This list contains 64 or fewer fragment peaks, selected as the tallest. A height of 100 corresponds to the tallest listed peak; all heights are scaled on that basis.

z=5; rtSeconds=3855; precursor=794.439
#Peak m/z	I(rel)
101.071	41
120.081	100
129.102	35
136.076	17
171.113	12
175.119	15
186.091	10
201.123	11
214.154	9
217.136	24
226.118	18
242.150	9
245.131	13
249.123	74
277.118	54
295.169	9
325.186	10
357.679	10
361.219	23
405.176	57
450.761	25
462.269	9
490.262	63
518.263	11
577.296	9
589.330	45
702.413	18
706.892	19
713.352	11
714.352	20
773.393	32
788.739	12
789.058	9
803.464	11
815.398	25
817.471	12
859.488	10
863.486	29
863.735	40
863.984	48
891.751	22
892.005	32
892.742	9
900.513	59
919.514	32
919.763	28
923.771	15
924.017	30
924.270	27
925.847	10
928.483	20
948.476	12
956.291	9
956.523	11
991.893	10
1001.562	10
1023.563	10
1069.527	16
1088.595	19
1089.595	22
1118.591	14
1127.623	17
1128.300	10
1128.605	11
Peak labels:
* 101.071 = imm(Q)
* 120.081 = imm(F)
* 136.076 = imm(Y)
* 171.113 = LG internal
* 175.119 = y1
* 214.154 = QL-CO internal
* 226.118 = PQ internal
* 242.150 = QL internal
* 249.123 = a2
* 277.118 = b2
* 295.169 = y5++
* 325.186 = VPQ internal
* 361.219 = y3
* 405.176 = b3
* 450.761 = y8++
* 490.262 = y4
* 518.263 = b4
* 589.330 = y5
* 702.413 = y6
* 706.892 = y13++
* 803.464 = y7
* 900.513 = y8
* 991.893 = y26+++
* 1001.562 = y9
* 1023.563 = b26+++
* 1088.595 = y10
* 1089.595 = b28+++
Candidates, best first:
* FEQLGEYKFQNALLVRYTKKVPQVSTPTLVEVSR - 90%
Elemental formula: C182H291N47O52
Share of listed intensity explained: 53%
Order taken from the database: F1-E2, G5-K8, F9-V21, P22-V24, V32-S33
Probable second peptide in the scan: MLEEIM(ox)KYEASILTHDSSIR [z=3] - b2 245.131, y4 462.269, y5 577.296, y6 714.352, y7 815.398, y8 928.483, y10 1128.605

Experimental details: Derived from Homo sapiens. These are HCD spectra.